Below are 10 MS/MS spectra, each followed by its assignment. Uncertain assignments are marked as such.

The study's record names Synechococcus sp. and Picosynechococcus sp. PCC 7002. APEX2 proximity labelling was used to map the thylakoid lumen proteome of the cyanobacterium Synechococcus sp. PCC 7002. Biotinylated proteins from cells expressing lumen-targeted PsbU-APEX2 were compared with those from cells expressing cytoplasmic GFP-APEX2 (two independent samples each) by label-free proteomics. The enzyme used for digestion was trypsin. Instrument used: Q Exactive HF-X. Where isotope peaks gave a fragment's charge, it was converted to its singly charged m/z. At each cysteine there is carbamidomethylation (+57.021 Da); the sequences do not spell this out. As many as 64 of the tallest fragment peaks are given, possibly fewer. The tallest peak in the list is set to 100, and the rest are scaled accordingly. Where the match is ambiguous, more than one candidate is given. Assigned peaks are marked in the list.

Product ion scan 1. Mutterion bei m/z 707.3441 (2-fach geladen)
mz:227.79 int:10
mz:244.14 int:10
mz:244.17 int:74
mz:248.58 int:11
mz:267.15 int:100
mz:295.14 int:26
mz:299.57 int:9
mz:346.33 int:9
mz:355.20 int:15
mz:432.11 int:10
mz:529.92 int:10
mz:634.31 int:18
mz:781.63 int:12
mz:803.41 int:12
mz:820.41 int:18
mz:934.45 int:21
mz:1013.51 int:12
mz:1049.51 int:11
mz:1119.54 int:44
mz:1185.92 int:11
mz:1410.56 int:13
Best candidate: no reliable match
Neutral mass: 1412.674 Da

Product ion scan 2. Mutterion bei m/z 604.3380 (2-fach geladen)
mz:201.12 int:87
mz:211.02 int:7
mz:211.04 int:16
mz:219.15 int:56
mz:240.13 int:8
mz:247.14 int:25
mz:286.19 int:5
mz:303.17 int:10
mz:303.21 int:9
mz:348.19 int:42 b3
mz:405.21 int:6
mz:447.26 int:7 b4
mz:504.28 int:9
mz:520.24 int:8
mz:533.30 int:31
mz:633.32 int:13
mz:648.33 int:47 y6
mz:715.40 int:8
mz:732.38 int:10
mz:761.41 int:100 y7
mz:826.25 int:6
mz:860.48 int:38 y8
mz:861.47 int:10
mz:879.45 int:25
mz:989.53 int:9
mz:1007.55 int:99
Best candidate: AIYVISDNGKK
Assignment confidence: favoured
Close rivals: none
Neutral mass: 1206.661 Da

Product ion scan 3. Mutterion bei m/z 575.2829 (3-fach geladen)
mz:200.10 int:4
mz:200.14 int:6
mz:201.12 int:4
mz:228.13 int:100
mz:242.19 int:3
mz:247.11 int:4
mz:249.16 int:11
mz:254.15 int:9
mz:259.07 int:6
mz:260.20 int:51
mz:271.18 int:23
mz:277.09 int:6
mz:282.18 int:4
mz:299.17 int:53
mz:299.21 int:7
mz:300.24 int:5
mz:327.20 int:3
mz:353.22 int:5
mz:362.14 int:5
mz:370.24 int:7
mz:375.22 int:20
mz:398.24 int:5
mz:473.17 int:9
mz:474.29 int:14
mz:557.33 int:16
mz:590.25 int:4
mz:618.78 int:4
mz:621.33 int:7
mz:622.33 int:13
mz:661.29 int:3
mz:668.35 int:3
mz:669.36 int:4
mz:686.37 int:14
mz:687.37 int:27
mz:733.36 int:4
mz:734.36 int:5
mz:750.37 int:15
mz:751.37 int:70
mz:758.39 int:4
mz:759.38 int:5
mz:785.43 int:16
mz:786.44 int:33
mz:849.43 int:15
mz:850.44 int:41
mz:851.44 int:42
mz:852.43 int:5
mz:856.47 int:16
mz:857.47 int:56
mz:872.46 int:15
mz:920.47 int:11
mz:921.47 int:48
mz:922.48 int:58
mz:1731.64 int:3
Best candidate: unassigned
Neutral mass: 1722.827 Da

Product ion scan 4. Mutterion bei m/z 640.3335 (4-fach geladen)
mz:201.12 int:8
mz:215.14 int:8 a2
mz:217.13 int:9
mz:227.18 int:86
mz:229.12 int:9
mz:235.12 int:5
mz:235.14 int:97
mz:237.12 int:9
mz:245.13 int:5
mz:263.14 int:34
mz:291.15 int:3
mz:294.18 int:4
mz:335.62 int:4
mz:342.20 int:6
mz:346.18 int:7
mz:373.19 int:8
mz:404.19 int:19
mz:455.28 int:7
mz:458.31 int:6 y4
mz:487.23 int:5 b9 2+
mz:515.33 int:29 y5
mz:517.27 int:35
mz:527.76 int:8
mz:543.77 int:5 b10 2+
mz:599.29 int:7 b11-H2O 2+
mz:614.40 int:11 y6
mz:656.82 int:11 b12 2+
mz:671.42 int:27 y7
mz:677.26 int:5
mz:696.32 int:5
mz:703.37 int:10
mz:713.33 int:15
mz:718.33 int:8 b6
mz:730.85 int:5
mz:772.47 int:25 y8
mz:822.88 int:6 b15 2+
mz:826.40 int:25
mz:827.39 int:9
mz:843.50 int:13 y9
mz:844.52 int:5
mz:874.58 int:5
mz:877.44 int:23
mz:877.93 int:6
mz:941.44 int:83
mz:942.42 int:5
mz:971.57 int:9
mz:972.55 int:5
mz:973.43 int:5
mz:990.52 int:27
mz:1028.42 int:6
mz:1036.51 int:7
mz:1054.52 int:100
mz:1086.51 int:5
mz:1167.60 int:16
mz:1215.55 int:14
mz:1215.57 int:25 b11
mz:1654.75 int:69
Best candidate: IESHNHPSAIEPFQGAATGVGGILR
Assignment confidence: secure
Close rivals: none
Formula: C112H176N34O35
Theoretical neutral mass: 2557.3037 Da
Cleavages seen: 12 of 24
Neutral mass: 2557.305 Da

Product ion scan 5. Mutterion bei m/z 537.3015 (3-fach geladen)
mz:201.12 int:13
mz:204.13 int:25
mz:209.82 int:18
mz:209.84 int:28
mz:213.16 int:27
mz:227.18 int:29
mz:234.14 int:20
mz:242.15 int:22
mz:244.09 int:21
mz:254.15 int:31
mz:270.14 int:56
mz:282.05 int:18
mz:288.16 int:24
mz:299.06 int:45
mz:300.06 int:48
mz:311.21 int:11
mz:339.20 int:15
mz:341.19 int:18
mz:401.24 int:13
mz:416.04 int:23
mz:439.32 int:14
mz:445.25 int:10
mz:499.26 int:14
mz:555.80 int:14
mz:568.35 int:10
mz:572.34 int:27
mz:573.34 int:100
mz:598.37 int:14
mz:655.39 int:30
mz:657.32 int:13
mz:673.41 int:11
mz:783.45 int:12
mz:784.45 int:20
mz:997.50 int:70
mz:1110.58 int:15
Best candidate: no confident match
Neutral mass: 1608.883 Da

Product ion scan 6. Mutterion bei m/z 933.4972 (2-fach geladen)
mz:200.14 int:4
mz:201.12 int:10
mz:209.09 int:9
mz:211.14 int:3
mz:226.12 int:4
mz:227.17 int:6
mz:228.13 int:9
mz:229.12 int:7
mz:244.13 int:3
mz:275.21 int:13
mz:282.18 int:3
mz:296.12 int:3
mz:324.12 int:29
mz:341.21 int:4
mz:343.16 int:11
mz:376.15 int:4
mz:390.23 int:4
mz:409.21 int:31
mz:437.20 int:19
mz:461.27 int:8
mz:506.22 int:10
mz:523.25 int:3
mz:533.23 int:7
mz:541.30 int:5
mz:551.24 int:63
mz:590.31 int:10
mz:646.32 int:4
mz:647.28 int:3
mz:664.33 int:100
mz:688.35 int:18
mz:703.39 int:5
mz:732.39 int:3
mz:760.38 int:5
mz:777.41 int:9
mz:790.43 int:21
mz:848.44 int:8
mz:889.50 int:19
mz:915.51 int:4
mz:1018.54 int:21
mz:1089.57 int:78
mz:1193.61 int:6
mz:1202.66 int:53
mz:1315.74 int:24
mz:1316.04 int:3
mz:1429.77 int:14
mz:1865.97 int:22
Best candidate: no reliable match
Neutral mass: 1864.980 Da

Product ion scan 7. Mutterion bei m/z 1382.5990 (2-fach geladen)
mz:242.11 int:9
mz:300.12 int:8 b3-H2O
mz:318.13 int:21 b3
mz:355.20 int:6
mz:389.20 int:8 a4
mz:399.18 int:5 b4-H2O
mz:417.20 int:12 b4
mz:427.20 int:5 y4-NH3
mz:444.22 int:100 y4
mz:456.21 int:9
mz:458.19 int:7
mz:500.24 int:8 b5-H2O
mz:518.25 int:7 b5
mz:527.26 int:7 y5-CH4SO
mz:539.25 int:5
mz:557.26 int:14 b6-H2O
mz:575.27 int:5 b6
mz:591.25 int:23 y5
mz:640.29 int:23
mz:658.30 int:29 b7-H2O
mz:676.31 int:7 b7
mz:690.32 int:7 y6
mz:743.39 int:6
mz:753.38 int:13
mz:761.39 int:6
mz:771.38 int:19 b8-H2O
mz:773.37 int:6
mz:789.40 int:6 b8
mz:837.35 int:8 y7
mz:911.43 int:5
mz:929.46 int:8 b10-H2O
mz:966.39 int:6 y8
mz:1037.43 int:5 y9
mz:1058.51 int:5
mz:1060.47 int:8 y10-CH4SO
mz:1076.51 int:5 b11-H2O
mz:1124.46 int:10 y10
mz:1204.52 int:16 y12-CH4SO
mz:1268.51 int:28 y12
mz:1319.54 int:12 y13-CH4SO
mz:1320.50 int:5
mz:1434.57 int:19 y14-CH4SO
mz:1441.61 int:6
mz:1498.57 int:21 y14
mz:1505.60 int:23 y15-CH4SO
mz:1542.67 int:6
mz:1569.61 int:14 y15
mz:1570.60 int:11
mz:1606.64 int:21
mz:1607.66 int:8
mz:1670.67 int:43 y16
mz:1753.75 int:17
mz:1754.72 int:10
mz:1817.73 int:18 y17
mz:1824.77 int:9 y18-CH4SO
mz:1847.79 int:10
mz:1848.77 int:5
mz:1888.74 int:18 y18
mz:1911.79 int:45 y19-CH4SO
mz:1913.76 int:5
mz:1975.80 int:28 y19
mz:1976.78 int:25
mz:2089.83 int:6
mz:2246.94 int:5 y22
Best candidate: TTDVTGTISAFTADDGSSAEM[+15.9949]VM[+15.9949]PGDR
Assignment confidence: secure
Close rivals: none
Formula: C111H178N30O48S2
Theoretical neutral mass: 2763.1851 Da
Cleavages seen: 19 of 26
Neutral mass: 2763.183 Da

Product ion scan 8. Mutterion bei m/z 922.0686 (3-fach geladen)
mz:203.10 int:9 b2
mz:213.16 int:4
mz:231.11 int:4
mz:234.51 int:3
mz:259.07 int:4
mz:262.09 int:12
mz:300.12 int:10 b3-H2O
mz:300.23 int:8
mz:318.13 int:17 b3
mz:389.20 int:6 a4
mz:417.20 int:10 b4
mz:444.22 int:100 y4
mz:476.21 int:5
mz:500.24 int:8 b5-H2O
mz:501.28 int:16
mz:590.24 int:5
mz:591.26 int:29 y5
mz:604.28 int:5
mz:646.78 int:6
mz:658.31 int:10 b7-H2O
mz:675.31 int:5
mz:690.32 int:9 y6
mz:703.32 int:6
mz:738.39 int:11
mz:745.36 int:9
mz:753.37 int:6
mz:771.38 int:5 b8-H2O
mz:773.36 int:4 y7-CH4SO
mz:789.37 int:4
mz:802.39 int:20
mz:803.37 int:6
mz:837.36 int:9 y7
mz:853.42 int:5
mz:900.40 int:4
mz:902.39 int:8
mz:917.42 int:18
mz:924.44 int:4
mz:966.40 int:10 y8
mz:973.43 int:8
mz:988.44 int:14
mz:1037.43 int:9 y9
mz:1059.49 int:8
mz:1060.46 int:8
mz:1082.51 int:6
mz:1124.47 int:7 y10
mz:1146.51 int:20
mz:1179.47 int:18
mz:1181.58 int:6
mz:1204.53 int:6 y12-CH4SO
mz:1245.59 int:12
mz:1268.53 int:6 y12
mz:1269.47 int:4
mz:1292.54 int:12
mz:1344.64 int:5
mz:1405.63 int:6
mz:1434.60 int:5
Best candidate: TTDVTGTISAFTADDGSSAEM[+15.9949]VM[+15.9949]PGDR
Assignment confidence: probable
Close rivals: none
Formula: C111H178N30O48S2
Theoretical neutral mass: 2763.1851 Da
Cleavages seen: 11 of 26
Neutral mass: 2763.184 Da

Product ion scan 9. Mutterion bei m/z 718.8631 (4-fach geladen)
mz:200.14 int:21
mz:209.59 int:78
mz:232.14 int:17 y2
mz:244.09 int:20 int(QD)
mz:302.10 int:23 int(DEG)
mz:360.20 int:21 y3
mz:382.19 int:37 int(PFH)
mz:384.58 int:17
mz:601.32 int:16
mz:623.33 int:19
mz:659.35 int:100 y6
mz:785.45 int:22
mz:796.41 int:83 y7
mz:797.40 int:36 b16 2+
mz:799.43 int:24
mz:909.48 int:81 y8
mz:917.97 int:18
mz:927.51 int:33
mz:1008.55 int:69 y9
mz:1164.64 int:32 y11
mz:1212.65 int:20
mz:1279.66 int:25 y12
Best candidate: ADEGAPFHIGAATNIQDGVVIHGLEQGR
Assignment confidence: probable
Close rivals: none
Formula: C124H194N38O41
Theoretical neutral mass: 2871.4264 Da
Cleavages seen: 8 of 27
Neutral mass: 2871.423 Da

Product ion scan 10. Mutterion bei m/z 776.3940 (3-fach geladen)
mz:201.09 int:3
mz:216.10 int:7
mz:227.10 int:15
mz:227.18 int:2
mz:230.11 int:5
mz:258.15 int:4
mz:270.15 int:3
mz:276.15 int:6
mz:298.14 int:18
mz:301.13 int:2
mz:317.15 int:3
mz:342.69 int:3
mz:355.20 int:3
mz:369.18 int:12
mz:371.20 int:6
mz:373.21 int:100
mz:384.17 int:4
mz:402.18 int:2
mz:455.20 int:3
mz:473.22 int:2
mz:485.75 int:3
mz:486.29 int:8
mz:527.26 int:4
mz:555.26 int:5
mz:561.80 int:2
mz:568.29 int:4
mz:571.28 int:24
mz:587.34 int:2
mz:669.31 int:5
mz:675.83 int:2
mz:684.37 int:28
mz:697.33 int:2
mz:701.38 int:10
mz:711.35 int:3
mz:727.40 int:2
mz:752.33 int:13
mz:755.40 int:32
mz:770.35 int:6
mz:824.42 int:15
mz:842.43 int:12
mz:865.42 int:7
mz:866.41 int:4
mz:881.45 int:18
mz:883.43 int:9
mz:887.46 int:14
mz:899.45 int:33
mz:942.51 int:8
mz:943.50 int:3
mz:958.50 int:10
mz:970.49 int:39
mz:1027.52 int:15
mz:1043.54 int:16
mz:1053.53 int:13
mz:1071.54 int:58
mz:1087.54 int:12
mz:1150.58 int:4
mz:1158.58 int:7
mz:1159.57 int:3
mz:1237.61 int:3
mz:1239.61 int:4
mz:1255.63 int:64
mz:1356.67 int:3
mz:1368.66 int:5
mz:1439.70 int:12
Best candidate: no peptide assigned
Neutral mass: 2326.160 Da